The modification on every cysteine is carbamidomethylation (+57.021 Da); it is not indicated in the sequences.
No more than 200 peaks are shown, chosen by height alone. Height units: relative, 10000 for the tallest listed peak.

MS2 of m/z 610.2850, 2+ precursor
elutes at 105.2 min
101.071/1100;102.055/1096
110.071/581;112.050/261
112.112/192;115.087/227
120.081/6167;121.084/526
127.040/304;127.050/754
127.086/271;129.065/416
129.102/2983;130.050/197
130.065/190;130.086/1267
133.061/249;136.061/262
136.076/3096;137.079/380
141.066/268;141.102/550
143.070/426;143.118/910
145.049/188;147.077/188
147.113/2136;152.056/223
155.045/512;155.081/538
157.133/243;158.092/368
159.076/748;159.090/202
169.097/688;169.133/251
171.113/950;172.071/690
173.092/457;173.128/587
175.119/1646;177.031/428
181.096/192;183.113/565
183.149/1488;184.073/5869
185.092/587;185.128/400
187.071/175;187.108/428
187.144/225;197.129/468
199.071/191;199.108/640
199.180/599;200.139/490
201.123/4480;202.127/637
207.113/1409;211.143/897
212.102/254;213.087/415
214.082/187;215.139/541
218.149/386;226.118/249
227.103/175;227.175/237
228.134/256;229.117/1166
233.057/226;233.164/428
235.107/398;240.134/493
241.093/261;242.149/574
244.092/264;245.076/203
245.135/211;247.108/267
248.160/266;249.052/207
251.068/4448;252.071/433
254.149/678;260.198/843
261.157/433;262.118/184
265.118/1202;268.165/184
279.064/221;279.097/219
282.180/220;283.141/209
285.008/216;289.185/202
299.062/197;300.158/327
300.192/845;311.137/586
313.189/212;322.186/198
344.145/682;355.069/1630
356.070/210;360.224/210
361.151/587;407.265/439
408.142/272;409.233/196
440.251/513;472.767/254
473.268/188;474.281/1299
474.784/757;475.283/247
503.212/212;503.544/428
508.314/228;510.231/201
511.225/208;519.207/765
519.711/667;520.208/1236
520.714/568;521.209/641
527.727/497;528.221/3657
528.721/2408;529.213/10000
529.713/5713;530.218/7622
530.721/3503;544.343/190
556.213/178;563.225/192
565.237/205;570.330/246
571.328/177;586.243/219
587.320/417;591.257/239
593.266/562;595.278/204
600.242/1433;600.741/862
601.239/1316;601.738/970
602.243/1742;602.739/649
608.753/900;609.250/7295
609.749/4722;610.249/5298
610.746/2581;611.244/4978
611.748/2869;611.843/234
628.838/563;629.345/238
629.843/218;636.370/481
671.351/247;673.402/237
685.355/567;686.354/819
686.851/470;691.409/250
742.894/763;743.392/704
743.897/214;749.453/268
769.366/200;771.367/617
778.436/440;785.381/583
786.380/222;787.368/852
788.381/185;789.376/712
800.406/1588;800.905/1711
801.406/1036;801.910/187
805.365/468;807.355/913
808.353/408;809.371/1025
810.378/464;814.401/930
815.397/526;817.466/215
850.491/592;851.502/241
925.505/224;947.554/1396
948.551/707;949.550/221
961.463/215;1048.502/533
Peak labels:
120.081 imm F
136.076 imm Y
129.102 y1-H2O
147.113 y1
130.086 y1-NH3
102.055 imm E
814.401 y6
260.198 y2
172.071 b2
685.355 y5
1048.502 y8
121.084 imm F 13C
815.397 y6 13C
155.045 b2-NH3
407.265 y3
137.079 imm Y 13C
241.093 b3-H2O
570.330 y4
961.463 y7
571.328 y4 13C
Suggested sequence: GNSFEDYFLK
Match probability: 99%
Close rivals: n/a
Calculated monoisotopic mass: 1218.5557 Da | Error: -0.2 ppm | Bonds covered: 8 of 9

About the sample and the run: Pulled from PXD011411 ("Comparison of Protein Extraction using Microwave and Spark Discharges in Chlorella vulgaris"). This sample is of Chlorella vulgaris origin. Sample conditions: material: whole cells; treatment: spark discharge; extract: pellet; time: directly processed. For digestion, trypsin was used. Data were collected with HCD fragmentation on Q Exactive.